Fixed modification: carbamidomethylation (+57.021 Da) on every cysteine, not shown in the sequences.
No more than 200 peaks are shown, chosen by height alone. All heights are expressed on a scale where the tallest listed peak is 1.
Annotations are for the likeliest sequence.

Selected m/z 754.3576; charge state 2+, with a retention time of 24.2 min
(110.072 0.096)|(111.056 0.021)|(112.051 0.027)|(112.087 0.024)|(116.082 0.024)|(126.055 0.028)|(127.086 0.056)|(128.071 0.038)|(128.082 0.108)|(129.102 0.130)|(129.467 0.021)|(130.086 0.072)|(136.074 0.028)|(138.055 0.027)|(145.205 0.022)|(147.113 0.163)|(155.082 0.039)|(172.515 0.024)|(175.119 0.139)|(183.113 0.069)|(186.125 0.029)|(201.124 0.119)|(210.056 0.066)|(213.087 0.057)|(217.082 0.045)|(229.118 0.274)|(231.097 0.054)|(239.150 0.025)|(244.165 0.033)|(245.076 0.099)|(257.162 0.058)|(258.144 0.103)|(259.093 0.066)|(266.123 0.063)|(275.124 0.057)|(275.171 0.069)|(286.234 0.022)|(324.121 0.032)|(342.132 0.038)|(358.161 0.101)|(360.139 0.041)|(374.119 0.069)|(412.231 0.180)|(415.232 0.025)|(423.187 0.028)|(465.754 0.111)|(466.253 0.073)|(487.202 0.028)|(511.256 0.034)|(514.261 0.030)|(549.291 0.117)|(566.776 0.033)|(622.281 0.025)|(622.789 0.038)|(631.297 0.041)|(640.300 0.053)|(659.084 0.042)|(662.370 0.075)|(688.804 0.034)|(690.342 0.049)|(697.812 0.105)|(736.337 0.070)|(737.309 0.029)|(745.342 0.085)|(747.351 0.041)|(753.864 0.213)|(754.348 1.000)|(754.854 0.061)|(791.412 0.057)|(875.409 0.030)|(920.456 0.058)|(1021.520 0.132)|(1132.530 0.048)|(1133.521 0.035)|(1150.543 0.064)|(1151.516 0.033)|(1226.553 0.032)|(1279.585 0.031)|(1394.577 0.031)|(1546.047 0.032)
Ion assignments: 110.072 = H immonium, 129.102 = y1-H2O, 130.086 = y1-NH3, 147.113 = y1, 201.124 = a2, 213.087 = int. ET-H2O, 217.082 = int. DE-CO, 229.118 = b2, 231.097 = int. ET, 245.076 = int. DE, 257.162 = y2-H2O, 258.144 = y2-NH3, 259.093 = int. EE, 266.123 = int. HQ, 275.124 = int. HH, 275.171 = y2, 342.132 = int. EET-H2O, 358.161 = b3, 360.139 = int. EET, 374.119 = int. DEE, 412.231 = y3, 487.202 = b4, 511.256 = y8++, 549.291 = y4, 566.776 = y9-H2O++, 631.297 = y10-H2O++, 640.300 = y10++, 662.370 = y5, 688.804 = y11-H2O++, 697.812 = y11++, 745.342 = prec-H2O++, 791.412 = y6, 920.456 = y7, 1021.520 = y8, 1132.530 = y9-H2O, 1150.543 = y9, 1279.585 = y10
Peptide call: LDEETEELHHQK
Confidence: very strong
PTMs: none; Chemical formula: C63H98N18O25; Calculated monoisotopic mass: 1506.6951 Da; Precursor mass error: +3.7 ppm; Bonds covered: 11 of 11; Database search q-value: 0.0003; Protein match: HTH cro/C1-type domain-containing protein (mbf-1, Q9XTV4); Position in protein: 68-79; Organism: Caenorhabditis elegans; Precursor neutral mass: 1506.701 Da; Order not shown by the fragments: none

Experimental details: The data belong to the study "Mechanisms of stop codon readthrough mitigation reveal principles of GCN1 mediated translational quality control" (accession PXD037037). Species listed for the study: Caenorhabditis elegans and Homo sapiens. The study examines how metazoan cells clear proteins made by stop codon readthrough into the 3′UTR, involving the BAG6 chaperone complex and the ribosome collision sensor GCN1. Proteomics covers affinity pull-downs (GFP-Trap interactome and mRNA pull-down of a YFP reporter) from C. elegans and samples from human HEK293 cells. The protease here was trypsin. Instrument used: Q Exactive HF. Fragmentation used: HCD.